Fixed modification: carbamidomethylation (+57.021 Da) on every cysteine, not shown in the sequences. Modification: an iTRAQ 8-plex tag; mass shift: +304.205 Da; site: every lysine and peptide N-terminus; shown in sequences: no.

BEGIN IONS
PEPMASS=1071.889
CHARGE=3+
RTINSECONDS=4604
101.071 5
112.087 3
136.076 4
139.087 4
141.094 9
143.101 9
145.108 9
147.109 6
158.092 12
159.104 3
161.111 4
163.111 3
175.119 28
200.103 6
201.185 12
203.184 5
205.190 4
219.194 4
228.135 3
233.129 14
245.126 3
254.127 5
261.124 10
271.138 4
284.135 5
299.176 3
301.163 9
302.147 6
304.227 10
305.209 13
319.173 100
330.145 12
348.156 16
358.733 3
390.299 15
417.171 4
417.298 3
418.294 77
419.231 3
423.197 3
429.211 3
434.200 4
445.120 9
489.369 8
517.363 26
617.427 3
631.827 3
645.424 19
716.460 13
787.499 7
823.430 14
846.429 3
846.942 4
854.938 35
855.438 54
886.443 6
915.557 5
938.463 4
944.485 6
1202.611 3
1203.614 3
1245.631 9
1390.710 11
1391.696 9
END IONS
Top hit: LVQAAQM[Oxidation]LQSDPYSVPARDYLIDGSR
Reliability: 0.99
Calculated mass: 3212.6443 Da; Cleavages seen: 13 of 25; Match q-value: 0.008; Order not shown by the fragments: M7-D11, P12-V15, P16-R18, Y20-I22, G24-S25
Assigned peaks:
101.07 Q immonium
112.09 R-NH3 immonium
136.08 Y immonium
158.09 y1-NH3
175.12 y1
200.10 internal QA
228.14 internal VQ
233.13 internal M[Oxidation]L-CO
245.13 y2-NH3
261.12 internal M[Oxidation]L
271.14 internal QAA
299.18 internal VQA
301.16 y3-H2O
302.15 y3-NH3
305.21 tag ion
319.17 y3
330.15 internal PYS-H2O
348.16 internal PYS
390.30 a1
417.17 y4-NH3
418.29 b1
434.20 y4
489.37 a2
517.36 b2
617.43 a3
631.83 y11++
645.42 b3
716.46 b4
787.50 b5
823.43 y7
846.43 y15-NH3++
846.94 y15-NH3++ isotope
854.94 y15++
855.44 y15++ isotope
915.56 b6
938.46 y8
1245.63 y11-NH3

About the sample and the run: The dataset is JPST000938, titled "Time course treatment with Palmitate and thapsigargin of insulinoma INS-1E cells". Sample: Rattus rattus. Recorded for this sample: material: INS-1E insulinoma cells; strain: INS-1E. Peptides were produced with trypsin as the protease. Instrument and fragmentation method: LTQ Orbitrap Velos, HCD.